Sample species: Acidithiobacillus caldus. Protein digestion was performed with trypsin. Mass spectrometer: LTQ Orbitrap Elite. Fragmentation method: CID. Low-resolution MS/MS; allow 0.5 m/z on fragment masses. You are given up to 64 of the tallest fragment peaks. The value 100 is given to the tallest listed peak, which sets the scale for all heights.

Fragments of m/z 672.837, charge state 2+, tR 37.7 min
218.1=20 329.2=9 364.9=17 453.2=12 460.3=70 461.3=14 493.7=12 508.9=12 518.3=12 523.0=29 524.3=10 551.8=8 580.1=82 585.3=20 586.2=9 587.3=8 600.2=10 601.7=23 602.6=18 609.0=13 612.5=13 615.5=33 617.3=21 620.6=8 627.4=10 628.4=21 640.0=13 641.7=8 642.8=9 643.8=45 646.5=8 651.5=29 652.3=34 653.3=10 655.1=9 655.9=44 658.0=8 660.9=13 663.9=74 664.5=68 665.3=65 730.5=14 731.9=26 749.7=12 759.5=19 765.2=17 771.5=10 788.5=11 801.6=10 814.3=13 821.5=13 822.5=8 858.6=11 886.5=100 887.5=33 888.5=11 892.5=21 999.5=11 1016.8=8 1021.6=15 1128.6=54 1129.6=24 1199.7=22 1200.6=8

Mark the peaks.
821.5 (y6) | 892.5 (y7) | 1021.6 (y8) | 615.5 (y10++) | 453.2 (b4) | 652.3 (b6) | 765.2 (b7) | 580.1 (y9++ or y4) | 663.9 (parent-H2O++) | 653.3 (b6 13C) | 822.5 (y6 13C)

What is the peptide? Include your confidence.
#1 DAHEAQLEIYR, probability 98%

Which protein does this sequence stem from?
DNA-directed RNA polymerase subunit beta (rpoB, A0A1E7YQS2), residues 367 to 377 (other genes whose proteins hold it: 1).

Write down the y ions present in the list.
y6, y7, y8 and y10.